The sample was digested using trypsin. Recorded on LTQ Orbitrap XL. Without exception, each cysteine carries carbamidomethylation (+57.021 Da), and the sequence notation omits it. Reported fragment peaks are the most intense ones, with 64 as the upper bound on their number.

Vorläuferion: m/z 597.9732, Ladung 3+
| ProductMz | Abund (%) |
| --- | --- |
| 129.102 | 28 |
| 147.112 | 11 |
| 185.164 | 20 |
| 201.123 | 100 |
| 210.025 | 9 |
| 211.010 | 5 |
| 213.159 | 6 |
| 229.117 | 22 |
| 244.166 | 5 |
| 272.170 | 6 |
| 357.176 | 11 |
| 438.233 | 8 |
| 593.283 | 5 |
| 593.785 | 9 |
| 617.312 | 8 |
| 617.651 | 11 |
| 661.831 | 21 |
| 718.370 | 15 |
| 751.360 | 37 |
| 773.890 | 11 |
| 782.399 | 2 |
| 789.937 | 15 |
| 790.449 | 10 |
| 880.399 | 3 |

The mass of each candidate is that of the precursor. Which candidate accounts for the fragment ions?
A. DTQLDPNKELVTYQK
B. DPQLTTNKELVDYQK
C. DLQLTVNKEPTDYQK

Option C: DLQLTVNKEPTDYQK.

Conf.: 99%
Interpreted peaks: y1-H2O+ at 129.102 | y1+ at 147.112 | a2+ at 201.123 | b2+ at 229.117 | b3+ at 357.176 | y3+ at 438.233 | y11++ at 661.831 | y12++ at 718.370 | y6+ at 751.360 | y13-NH3++ at 773.890 | y13++ at 782.399 | y7+ at 880.399